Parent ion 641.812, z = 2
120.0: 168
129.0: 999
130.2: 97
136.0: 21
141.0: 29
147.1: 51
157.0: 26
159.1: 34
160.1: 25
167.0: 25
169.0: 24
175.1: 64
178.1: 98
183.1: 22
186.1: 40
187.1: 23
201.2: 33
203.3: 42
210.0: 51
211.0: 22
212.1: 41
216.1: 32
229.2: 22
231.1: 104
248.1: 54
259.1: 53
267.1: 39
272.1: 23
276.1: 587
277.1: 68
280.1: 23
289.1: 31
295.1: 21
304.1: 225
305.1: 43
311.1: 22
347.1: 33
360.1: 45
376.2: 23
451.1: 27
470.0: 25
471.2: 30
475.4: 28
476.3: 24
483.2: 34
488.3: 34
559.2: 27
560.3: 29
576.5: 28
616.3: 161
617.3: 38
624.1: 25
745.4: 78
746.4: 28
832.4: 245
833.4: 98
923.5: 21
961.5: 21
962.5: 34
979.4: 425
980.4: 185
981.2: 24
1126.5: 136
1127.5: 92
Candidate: (cam)-VFFSEGAQANR
Probability: 80%
Peaks accounted for: imm(F) 120.0; a1 129.0; y1 175.1; y2-NH3 272.1; a2 276.1; y2 289.1; b2 304.1; y3 360.1; y4-NH3 471.2; y4 488.3; y5 559.2; y6 616.3; y6 isotope 617.3; y7 745.4; y7 isotope 746.4; y8 832.4; y8 isotope 833.4; b8 923.5; y9-H2O 961.5; y9-NH3 962.5; y9 979.4; y9 isotope 980.4; y10 1126.5; y10 isotope 1127.5

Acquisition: In terms of species, the sample is from Rattus norvegicus. Peptides were produced with trypsin as the protease. Spectra were recorded on Orbitrap Fusion Lumos using HCD fragmentation. The fragment scans are low resolution (about ±0.5 m/z).